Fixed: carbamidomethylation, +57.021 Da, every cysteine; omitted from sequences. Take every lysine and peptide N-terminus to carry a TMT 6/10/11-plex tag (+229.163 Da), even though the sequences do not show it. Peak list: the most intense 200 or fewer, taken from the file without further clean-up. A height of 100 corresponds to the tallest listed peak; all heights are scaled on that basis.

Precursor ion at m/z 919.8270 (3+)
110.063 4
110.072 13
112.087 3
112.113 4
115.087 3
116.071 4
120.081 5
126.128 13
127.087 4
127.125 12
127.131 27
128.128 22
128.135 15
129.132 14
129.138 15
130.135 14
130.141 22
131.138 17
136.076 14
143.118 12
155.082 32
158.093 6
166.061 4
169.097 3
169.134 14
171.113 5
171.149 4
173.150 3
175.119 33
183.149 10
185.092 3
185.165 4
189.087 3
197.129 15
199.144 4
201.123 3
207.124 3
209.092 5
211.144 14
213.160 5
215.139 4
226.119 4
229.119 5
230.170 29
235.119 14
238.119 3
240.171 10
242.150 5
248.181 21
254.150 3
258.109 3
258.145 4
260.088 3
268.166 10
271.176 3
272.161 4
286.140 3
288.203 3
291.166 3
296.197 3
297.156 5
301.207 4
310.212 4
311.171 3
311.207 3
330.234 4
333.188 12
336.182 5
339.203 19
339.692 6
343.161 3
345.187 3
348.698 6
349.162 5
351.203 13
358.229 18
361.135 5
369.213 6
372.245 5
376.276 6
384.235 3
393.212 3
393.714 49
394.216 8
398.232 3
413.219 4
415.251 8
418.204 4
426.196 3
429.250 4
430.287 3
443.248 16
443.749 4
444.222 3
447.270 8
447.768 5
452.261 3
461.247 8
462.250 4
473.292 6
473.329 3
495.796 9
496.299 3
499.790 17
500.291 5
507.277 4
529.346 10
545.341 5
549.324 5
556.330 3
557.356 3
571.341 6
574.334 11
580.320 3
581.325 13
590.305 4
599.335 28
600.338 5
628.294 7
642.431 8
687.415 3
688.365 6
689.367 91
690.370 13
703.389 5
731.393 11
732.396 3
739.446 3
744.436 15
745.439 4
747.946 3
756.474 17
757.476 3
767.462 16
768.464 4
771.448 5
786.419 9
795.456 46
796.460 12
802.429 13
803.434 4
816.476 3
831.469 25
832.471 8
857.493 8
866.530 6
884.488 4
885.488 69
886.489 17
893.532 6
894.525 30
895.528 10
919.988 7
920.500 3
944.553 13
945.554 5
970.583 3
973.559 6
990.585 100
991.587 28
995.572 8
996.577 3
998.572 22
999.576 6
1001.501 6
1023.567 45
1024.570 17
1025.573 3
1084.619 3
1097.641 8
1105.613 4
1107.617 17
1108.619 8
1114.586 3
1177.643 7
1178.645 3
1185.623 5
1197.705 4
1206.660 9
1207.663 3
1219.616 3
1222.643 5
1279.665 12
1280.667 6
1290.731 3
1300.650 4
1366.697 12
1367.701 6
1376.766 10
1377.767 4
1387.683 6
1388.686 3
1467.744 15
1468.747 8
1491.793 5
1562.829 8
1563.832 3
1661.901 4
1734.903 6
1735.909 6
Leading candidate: QGPSPVVEPGITSGDYLSGLLQGTR [0.99]
Formula: C118[13C]4H198N31[15N]O40
Precursor mass error: +1.6 ppm
Share of listed intensity explained: 42%
Bond coverage: 20 of 24
Taxon: Synechococcus elongatus
Precursor neutral mass: 2756.459 Da
What each peak is: b6 795.456 | b8 1023.567 | y1 175.119 | b7 894.525 | whole tag 230.170 | b4 599.335 | reporter 127.131 | y8 831.469 | reporter 130.141 | reporter 128.128 | b1 358.229 | b8 M+1 1024.570 | y10 1107.617 | reporter 131.138 | a6 767.462 | y14 1467.744 | reporter 128.135 | y7 744.436 | reporter 129.138 | reporter 129.132 | imm Y 136.076 | reporter 130.135 | b4-H2O 581.325 | y9 944.553 | reporter 126.128 | reporter 127.125 | y13 1366.697 | y3 333.188 | b6 M+1 796.460 | y12 1279.665 | y5 574.334 | int. PGI 268.166 | b7 M+1 895.528 | b2 415.251 | y14 M+1 1468.747 | a8 995.572 | y4 461.247 | y10 M+1 1108.619 | y8 M+1 832.471 | y15-H2O 1562.829 | b10 1177.643 | y17 1734.903 | y1-NH3 158.093 | a7 866.530 | y17 M+1 1735.909 | y12 M+1 1280.667 | a4 571.341 | int. PGIT 369.213 | y13 M+1 1367.701 | y11 1222.643 | b4 M+1 600.338 | y9 M+1 945.554 | int. TSGD 361.135 | int. LSG 258.145 | a1 330.234 | a6 M+1 768.464 | y4 M+1 462.250 | y7 M+1 745.439 | int. GIT 272.161 | y22-H2O²⁺ 1114.586 | y15-H2O M+1 1563.832 | int. GIT-H2O 254.150 | y4-NH3 444.222 | imm R-NH3 112.087 | b8 M+2 1025.573 | int. PVV 296.197 | int. SGD 260.088 | y6 687.415 | a8 M+1 996.577 | b10 M+1 1178.645 | b11 1290.731
Likely interfering peptide: AATTDPVIVVADGITDPHNLGAIIR [z=3] - y2 288.203 | b2 372.245 | b3 473.292 | y5 529.346 | y6 642.431 | b5 689.367 | y7 756.474 | b6 786.419 | b7 885.488 | y8 893.532 | y9 990.585 | b8 998.572 | b9 1097.641 | y10 1105.613 | y11 1206.660 | y13 1376.766 | y14 1491.793 | y16 1661.901

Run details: The sample analysed here came from Synechococcus elongatus PCC 7942 = FACHB-805. Proteomic analysis of a Synechococcus elongatus PCC 7942 strain engineered for inducible sucrose secretion, to see how sucrose export changes the proteome. Samples were TMT-labelled and pooled, so the single run holds several conditions mixed together. Proteolysis: trypsin. The instrument in this experiment was Q Exactive HF.